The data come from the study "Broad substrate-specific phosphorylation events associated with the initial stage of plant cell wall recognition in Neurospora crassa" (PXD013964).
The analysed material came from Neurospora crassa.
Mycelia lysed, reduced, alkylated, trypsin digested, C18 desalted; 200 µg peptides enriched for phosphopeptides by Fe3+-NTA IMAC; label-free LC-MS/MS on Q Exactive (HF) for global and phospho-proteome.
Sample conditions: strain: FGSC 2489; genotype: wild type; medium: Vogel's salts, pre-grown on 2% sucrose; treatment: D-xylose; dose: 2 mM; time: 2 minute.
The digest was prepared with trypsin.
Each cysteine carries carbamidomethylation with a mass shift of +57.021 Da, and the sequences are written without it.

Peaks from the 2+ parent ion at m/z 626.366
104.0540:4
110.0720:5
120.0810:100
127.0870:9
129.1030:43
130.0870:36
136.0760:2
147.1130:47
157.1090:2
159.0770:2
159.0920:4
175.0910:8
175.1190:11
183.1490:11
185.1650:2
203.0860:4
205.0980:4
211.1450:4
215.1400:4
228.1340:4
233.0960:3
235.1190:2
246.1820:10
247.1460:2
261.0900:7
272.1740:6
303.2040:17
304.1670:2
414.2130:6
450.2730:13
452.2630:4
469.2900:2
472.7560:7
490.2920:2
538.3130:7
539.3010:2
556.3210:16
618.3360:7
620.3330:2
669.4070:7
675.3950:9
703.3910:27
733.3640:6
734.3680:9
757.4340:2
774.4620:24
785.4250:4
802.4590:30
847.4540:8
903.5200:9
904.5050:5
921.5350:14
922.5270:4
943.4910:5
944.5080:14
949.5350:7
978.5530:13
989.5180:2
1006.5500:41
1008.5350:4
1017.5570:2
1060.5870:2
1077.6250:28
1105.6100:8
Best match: RLAQSFVFGVK, high, 99%
PTMs: none; Explained intensity: 72%; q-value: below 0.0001; Protein: UDP-galactopyranose mutase (NCU01824, Q1K582)
Marked peaks:
104.0540:4 [?]
110.0720:5 [?]
120.0810:100 [imm F]
127.0870:9 [?]
129.1030:43 [y1-18]
130.0870:36 [y1-17]
136.0760:2 [?]
147.1130:47 [y1]
157.1090:2 [?]
159.0770:2 [?]
159.0920:4 [?]
175.0910:8 [?]
175.1190:11 [?]
183.1490:11 [?]
185.1650:2 [?]
203.0860:4 [?]
205.0980:4 [internal-FG]
211.1450:4 [?]
215.1400:4 [?]
228.1340:4 [?]
233.0960:3 [?]
235.1190:2 [?]
246.1820:10 [y2]
247.1460:2 [internal-FV]
261.0900:7 [?]
272.1740:6 [?]
303.2040:17 [y3]
304.1670:2 [internal-VFG]
414.2130:6 [?]
450.2730:13 [y4]
452.2630:4 [b4-17]
469.2900:2 [b4]
472.7560:7 [?]
490.2920:2 [?]
538.3130:7 [b5-18]
539.3010:2 [b5-17]
556.3210:16 [b5]
618.3360:7 [?]
620.3330:2 [?]
669.4070:7 [?]
675.3950:9 [a6]
703.3910:27 [b6]
733.3640:6 [?]
734.3680:9 [?]
757.4340:2 [?]
774.4620:24 [a7]
785.4250:4 [?]
802.4590:30 [b7]
847.4540:8 [?]
903.5200:9 [?]
904.5050:5 [?]
921.5350:14 [a8]
922.5270:4 [?]
943.4910:5 [?]
944.5080:14 [?]
949.5350:7 [b8]
978.5530:13 [a9]
989.5180:2 [b9-17]
1006.5500:41 [b9]
1008.5350:4 [?]
1017.5570:2 [?]
1060.5870:2 [?]
1077.6250:28 [a10]
1105.6100:8 [b10]